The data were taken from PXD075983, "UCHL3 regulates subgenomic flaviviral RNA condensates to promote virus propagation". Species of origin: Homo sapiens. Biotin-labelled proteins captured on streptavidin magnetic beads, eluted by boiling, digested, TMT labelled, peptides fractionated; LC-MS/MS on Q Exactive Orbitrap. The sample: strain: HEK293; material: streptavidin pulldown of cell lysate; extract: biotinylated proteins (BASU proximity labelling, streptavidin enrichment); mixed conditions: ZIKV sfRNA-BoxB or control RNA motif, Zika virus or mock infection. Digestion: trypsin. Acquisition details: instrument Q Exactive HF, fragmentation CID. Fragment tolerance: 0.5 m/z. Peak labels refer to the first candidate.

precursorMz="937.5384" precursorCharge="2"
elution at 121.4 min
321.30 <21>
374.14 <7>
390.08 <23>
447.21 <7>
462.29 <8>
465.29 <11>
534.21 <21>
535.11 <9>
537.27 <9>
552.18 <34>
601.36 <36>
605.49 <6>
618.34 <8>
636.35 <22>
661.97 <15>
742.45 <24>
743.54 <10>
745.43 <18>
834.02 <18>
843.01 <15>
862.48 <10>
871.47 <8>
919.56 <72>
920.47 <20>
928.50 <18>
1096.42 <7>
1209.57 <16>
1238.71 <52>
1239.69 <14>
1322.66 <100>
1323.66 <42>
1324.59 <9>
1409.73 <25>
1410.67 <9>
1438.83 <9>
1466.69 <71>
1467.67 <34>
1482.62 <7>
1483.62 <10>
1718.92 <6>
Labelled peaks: 1238.71 y11; 1438.83 y13; 537.27 b2; 636.35 b3; 462.29 y8-H2O 2+; 618.34 b3-H2O; 928.50 precursor-H2O 2+; 1239.69 y11 iso1
Sequence: [TMTpro]-MTVPISITNPDLLR, 60% / [TMTpro]-C[Carbamidomethyl]SLLSHARGHK[TMTpro], 5%
The fragments do not clearly separate these candidates.
Neutral mass: 1873.062 Da